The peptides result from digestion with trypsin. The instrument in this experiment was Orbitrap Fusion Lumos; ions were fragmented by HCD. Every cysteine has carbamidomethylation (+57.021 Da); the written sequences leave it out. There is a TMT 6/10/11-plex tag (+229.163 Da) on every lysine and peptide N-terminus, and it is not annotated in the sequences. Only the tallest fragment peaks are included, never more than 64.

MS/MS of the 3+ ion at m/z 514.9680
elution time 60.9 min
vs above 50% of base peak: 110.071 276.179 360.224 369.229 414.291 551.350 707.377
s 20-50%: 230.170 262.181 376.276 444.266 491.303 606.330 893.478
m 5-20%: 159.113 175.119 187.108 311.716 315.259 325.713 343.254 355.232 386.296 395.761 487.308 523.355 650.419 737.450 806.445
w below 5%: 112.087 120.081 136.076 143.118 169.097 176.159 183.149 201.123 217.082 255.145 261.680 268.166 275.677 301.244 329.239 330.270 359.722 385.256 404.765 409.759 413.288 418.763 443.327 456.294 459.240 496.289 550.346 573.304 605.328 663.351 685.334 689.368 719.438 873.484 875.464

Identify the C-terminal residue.
Lysine, written K.

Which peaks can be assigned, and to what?
376.276 y1 +K | 491.303 y2 +D | 606.330 y3 +D | 707.377 y4 +T | 806.445 y5 +V | 893.478 y6 +S | 343.254 b1 +L | 414.291 b2 +A | 551.350 b3 +H | 276.179 b3²⁺ | 650.419 b4 +V | 325.713 b4²⁺ | 737.450 b5 +S | 369.229 b5²⁺ | 418.763 b6²⁺ +V | 689.368 y4-H2O | 875.464 y6-H2O | 719.438 b5-H2O | 360.224 b5-H2O²⁺ | 409.759 b6-H2O²⁺ | 315.259 a1 | 386.296 a2 | 523.355 a3 | 159.113 int. VS-CO | 169.097 int. VS-H2O | 187.108 int. VS | 201.123 int. VT | 217.082 int. TD | 110.071 Imm-H | 230.170 tag ion

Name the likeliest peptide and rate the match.
1) LAHVSVTDDK (confidence 99%)

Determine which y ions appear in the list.
y1, y2, y3, y4, y5 and y6.

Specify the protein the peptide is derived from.
Cytochrome b6-f complex iron-sulfur subunit (petC, Q31NV7), residues 150 to 159.

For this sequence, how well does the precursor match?
The deviation from the calculated m/z of 514.9679 is +0.2 ppm.

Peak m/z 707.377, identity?
At m/z 707.377 the ion is y4, which denotes the last 4 residues (TDDK), charge 1+.